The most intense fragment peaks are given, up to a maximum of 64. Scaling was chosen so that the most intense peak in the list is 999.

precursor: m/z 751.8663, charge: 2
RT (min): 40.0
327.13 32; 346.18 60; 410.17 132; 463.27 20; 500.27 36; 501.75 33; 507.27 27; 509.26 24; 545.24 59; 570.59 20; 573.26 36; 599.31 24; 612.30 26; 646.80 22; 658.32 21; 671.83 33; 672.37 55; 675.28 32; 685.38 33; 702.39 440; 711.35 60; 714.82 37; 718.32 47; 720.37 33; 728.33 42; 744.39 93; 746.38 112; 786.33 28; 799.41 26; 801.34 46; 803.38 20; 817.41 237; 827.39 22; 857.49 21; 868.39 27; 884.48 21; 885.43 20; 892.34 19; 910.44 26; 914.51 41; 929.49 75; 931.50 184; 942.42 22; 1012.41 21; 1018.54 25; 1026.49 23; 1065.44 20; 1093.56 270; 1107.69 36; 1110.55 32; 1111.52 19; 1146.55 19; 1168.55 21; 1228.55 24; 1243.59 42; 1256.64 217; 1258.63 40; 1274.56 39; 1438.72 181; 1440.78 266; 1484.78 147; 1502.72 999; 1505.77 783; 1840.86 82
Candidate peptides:
#1 M[+15.9949]VYYLDPSSQKR [90%]
Modifications: oxidation on M1
Formula: C66H103N17O21S
Error: -3.6 ppm
Explained intensity: 42%
Bond coverage: 4 of 11
Source protein: N-alpha-acetyltransferase 15, NatA auxiliary subunit (NAA15, Q9BXJ9)
Protein's organism: Homo sapiens
Order taken from the database: M1-V2, Y4-L5, P7-R12
Identified fragments: 702.39: y6, 817.41: y7, 1093.56: y9, 1256.64: y10, 410.17: b3, 801.34: b6, 685.38: y6-NH3, 799.41: y7-H2O, 1502.72: precursor

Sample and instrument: organism=Homo sapiens. Recorded for this sample: material: esophageal biopsy. The proteins underwent trypsin digestion. The instrument in this experiment was timsTOF Pro 2.